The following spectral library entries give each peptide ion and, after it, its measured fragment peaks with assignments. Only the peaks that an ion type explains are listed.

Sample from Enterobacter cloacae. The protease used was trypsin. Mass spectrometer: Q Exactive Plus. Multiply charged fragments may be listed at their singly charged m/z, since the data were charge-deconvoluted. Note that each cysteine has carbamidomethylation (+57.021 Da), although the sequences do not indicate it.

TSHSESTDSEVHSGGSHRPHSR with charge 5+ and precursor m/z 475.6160
175.120=5 "y1+"
189.088=6 "b2+"
217.082=8 "internal SE"
225.099=12 "internal SH"
326.146=5 "b3+"
413.182=5 "b4+"
495.753=12 "y9++"
524.213=5 "b5-H2O+"
611.246=7 "b6-H2O+"
629.258=5 "b6+"
1059.514=9 "y10-H2O+"
1077.532=72 "y10+"
1128.008=5 "y21-H2O++"
1197.572=8 "y11-NH3+"
1214.592=100 "y11+"
1295.654=4 "y12-H2O+"
1313.661=34 "y12+"
1424.690=11 "y13-H2O+"
1442.703=5 "y13+"
1529.737=40 "y14+"
1626.748=14 "y15-H2O+"
1644.764=42 "y15+"
1745.816=10 "y16+"
Probability correct: 99%

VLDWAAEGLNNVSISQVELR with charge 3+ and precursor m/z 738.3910
159.092=5 "W immonium"
173.129=4 "internal SI-CO"
175.120=5 "y1+"
185.165=11 "a2+"
201.124=3 "internal SI"
213.161=7 "b2+"
229.093=3 "internal NN"
274.120=2 "internal DW-CO"
288.204=8 "y2+"
302.115=3 "internal DW"
328.190=9 "b3+"
373.151=4 "internal DWA"
415.200=2 "internal LDW"
417.248=6 "y3+"
444.188=2 "internal DWAA"
516.317=9 "y4+"
585.306=6 "b5+"
627.345=3 "y5-NH3+"
644.377=8 "y5+"
656.343=4 "b6+"
731.408=48 "y6+"
785.386=6 "b7+"
842.407=6 "b8+"
844.493=22 "y7+"
914.507=3 "y8-NH3+"
931.524=100 "y8+"
955.494=7 "b9+"
1030.594=9 "y9+"
1144.634=5 "y10+"
1166.554=3 "b11-NH3+"
1183.580=8 "b11+"
1258.679=4 "y11+"
Probability correct: 99%

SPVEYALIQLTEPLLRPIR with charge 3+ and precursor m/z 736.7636
157.098=11 "a2+"
169.134=9 "internal PV-CO"
175.120=8 "y1+"
185.093=15 "b2+"
197.129=5 "internal PV"
229.119=4 "internal VE"
266.150=5 "b3-H2O+"
284.161=11 "b3+"
326.172=5 "internal PVE"
385.211=2 "a4+"
385.257=3 "y3+"
392.184=2 "internal VEY"
395.192=3 "b4-H2O+"
413.201=13 "b4+"
576.269=3 "b5+"
647.309=5 "b6+"
760.391=2 "b7+"
847.557=2 "y7-NH3+"
864.580=18 "y7+"
1207.757=7 "y10+"
1318.778=4 "y11-NH3+"
1335.814=26 "y11+"
1448.899=38 "y12+"
1561.984=39 "y13+"
1633.020=68 "y14+"
1796.082=93 "y15+"
1907.119=10 "y16-H2O+"
1925.126=100 "y16+"
2024.197=47 "y17+"
Probability correct: 99%